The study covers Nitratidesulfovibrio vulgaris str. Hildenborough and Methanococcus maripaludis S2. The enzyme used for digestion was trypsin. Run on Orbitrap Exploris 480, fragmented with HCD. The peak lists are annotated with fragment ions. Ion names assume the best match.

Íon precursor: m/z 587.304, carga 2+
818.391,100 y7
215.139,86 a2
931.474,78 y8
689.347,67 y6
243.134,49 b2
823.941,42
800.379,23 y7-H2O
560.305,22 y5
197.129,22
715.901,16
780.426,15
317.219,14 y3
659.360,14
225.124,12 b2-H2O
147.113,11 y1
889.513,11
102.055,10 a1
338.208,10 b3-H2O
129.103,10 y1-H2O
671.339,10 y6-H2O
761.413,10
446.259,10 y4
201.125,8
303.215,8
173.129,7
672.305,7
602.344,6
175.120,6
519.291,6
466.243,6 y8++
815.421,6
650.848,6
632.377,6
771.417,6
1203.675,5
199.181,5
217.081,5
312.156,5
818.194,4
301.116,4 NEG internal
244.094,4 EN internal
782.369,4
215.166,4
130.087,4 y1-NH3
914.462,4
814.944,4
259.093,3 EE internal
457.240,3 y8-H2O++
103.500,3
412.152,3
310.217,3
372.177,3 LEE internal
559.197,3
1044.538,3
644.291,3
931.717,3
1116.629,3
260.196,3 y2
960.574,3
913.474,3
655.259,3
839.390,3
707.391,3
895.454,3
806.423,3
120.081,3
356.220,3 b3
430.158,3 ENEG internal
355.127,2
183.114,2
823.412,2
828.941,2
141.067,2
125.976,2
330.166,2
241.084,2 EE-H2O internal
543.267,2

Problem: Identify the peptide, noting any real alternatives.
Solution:
* ELLEENEGIK (near certain)
Probably co-isolated: ISELNSNIKELSEKR [z=3] - y1 175.12, b2 201.13, y2 303.22, b3 330.17, y4 519.29, y5 632.38, y6 761.41, y7 889.51, y10 1203.68